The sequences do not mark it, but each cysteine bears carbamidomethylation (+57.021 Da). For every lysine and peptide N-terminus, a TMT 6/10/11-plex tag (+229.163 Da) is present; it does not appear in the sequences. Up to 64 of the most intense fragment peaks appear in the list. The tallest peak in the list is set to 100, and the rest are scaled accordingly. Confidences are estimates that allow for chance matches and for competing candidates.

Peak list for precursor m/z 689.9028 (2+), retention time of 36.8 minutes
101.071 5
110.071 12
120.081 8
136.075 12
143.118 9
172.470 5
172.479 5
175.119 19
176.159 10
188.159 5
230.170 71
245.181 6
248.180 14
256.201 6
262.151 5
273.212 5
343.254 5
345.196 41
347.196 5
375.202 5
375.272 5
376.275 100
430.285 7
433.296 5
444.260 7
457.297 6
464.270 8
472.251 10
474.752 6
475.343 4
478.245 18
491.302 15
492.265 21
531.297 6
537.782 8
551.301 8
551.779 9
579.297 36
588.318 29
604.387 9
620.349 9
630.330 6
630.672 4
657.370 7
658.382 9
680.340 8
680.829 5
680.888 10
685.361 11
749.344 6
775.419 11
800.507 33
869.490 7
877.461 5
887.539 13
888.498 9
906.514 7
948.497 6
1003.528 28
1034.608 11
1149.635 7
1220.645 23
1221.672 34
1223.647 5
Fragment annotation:
376.275 → y1
491.302 → y2
604.387 → y3
800.507 → y5
887.539 → y6
1034.608 → y7
345.196 → b1
492.265 → b2
579.297 → b3
775.419 → b5
888.498 → b6
1003.528 → b7
464.270 → a2
551.301 → a3
120.081 → immonium F
230.170 → cleaved tag
Possible peptides:
#1 DFSPVIN(+0.98)K (confidence 99%)
PTMs: deamidation on N7
Precursor mass error: +0.1 ppm
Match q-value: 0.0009
Precursor neutral mass: 1377.791 Da
Order not shown by the fragments: P4-V5

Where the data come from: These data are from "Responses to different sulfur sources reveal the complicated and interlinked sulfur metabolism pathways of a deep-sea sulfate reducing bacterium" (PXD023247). Species of origin: Oceanidesulfovibrio marinus. Proteins were proteolysed with trypsin. Which instrument and fragmentation? Q Exactive Plus and HCD.